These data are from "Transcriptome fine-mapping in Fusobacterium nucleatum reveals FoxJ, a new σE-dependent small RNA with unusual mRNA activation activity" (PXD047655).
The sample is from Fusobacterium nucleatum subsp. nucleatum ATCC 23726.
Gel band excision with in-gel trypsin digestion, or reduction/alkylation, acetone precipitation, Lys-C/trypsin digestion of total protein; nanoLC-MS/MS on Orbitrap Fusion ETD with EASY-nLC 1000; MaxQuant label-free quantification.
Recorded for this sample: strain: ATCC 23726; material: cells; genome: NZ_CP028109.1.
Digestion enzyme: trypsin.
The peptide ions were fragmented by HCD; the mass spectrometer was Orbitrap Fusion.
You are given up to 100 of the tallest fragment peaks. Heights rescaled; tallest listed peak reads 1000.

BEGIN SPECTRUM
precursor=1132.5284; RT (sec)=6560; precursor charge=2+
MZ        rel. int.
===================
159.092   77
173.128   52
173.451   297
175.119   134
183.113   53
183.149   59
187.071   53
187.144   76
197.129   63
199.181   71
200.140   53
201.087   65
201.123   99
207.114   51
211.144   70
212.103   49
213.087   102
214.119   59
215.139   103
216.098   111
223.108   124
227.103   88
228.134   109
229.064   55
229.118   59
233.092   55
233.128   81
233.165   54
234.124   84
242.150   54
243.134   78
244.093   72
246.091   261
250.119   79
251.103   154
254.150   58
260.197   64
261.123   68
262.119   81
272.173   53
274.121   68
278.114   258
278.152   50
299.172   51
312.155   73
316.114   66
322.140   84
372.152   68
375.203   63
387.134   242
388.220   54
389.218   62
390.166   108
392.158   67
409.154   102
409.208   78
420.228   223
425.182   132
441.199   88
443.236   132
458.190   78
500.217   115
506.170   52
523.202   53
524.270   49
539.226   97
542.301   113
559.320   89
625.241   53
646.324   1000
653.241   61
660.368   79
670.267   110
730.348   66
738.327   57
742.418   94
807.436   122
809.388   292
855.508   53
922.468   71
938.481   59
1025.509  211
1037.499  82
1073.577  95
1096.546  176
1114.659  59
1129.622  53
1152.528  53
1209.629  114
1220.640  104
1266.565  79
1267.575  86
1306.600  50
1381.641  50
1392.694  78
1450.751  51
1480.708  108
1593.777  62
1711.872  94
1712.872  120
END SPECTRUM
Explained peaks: 175.119 -> y1 | 272.173 -> y2 | 443.236 -> y4 | 542.301 -> y5 | 742.418 -> y7 | 855.508 -> y8 | 1073.577 -> y10 | 1220.640 -> y11 | 1392.694 -> y13 | 251.103 -> b2 | 322.140 -> b3 | 233.092 -> b2-H2O | 223.108 -> a2
Peptide candidates: {"SYAYGDTNGDFSMLSLVGNPR": "fairly high, 90%"}
Modifications: none
Elemental formula: C98H146N26O34S
Precursor error: +9.1 ppm
Share of listed intensity explained: 13%
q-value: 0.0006
Species: Fusobacterium nucleatum
Measured neutral mass: 2263.042 Da
Order taken from the database: S1-Y2, Y4-N8, G9-D10, S12-M13, S15-L16, G18-N19